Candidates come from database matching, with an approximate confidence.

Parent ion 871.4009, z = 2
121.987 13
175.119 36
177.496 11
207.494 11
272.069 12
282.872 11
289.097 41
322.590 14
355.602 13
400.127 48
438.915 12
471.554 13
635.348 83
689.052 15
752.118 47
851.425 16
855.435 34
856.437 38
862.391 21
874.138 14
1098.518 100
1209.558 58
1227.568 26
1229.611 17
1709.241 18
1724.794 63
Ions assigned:
mz,ion
175.119,y1+
272.069,b2-NH3+
289.097,b2+
400.127,b3-NH3+
635.348,y5+
855.435,y7+
862.391,precursor-H2O++
1098.518,y10+
1209.558,y11-NH3+
Potential peptides:
1) QC[+57.0215]QVQGADGYPVYTR (fairly high)
Modifications: carbamidomethylation on C2
Molecular formula: C74H112N22O25S
Monoisotopic mass: 1740.7890 Da
Precursor mass error: -1.0 ppm
Matched intensity: 55%
Bond coverage: 5 of 14
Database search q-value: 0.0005
Measured neutral mass: 1740.787 Da
Order taken from the database: Q1-C2, Q3-Q5, G6-D8, G9-Y10, P11-T14

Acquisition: This sample is of Pseudomonas aeruginosa BWHPSA046 origin. Experimental condition: strain: PAO1; material: total cell lysate; extract: streptavidin enrichment of desthiobiotin-clicked proteins. Enzyme: trypsin. Spectrometer: Q Exactive Plus. These are deconvoluted peaks, so an ion of higher charge, the precursor included, can appear at its 1+ m/z.